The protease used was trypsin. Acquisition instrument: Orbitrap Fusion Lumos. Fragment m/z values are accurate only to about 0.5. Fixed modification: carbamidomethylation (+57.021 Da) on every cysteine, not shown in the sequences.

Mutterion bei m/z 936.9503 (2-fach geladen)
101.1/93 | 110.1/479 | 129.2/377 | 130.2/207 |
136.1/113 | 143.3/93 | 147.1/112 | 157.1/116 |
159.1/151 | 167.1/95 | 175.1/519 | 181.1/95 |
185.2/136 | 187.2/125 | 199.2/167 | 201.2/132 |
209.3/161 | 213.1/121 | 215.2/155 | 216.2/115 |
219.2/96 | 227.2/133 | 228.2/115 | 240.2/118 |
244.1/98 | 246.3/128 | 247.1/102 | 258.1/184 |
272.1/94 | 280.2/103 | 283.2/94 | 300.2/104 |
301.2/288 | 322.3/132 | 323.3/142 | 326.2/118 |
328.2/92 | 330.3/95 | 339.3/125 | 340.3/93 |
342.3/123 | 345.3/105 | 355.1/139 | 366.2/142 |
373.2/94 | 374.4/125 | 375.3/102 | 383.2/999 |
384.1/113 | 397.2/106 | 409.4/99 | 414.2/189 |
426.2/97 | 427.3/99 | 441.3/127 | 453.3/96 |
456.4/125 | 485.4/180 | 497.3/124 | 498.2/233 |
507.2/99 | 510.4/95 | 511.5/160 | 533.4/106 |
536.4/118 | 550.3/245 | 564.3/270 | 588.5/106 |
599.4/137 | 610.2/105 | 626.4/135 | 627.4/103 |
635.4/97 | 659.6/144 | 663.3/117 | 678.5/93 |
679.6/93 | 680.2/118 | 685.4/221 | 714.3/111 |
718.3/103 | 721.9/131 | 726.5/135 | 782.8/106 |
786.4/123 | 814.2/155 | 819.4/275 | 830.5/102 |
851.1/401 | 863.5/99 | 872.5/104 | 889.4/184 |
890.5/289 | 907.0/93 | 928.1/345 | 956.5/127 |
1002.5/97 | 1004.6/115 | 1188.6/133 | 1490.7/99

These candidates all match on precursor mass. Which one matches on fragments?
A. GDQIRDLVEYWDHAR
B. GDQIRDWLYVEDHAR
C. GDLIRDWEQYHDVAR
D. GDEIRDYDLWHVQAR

It is B, GDQIRDWLYVEDHAR.

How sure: 99%
Fragment ions: {"y3": 383.2, "y1": 175.1, "imm H": 110.1, "y13++": 851.1, "p-H2O++": 928.1, "b3": 301.2, "y4": 498.2, "b6": 685.4, "b4": 414.2, "y7": 889.4, "imm W": 159.1, "y3-NH3": 366.2, "y6": 726.5, "y9": 1188.6, "y2": 246.3, "y1-H2O": 157.1, "y3 iso1": 384.1, "imm Y": 136.1, "b4-NH3": 397.2, "y5-NH3": 610.2, "b12": 1490.7, "y8": 1002.5}